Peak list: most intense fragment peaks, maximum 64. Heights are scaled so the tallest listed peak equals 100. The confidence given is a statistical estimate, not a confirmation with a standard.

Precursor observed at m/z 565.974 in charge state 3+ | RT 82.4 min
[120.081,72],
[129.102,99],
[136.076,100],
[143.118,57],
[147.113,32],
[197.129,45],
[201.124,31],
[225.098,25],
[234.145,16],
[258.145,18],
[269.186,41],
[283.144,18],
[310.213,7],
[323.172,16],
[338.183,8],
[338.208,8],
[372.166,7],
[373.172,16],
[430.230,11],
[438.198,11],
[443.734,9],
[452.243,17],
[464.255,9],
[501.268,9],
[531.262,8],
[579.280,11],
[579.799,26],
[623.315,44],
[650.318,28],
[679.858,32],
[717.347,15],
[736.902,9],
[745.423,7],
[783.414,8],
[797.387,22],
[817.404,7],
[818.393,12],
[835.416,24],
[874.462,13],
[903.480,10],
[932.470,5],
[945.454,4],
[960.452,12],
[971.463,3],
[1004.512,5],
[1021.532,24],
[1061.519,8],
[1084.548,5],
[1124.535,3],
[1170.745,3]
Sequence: (-17.03)-QIILSHFEDKQVQK - 0.99
Modified residues: cyclisation to pyroglutamate on the N-terminus | Elemental formula: C77H122N20O23 | Calculated mass: 1694.8992 Da | Matched intensity: 45% | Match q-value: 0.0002 | Species: Homo sapiens | Stretches of unproven order: Q1-I3, D9-Q13
Peak labels: 147.113 [y1], 745.423 [y6], 874.462 [y7], 1021.532 [y8], 579.799 [y9++], 623.315 [y10++], 679.858 [y11++], 338.208 [b3], 129.102 [y1-H2O], 258.145 [y2-NH3], 1004.512 [y8-NH3], 197.129 [a2], 310.213 [a3], 338.183 [int. LSH], 372.166 [int. SHF], 373.172 [int. EDK], 120.081 [imm F]

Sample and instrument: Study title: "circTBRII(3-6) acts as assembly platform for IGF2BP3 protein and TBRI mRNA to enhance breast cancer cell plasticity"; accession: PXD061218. organism=Homo sapiens. The sample: strain: MDA-MB-231; material: cell lysate; extract: RNA pull-down with biotinylated antisense probe, on-bead tryptic digest. For digestion, trypsin was used. Data were collected with HCD fragmentation on Orbitrap Exploris 480.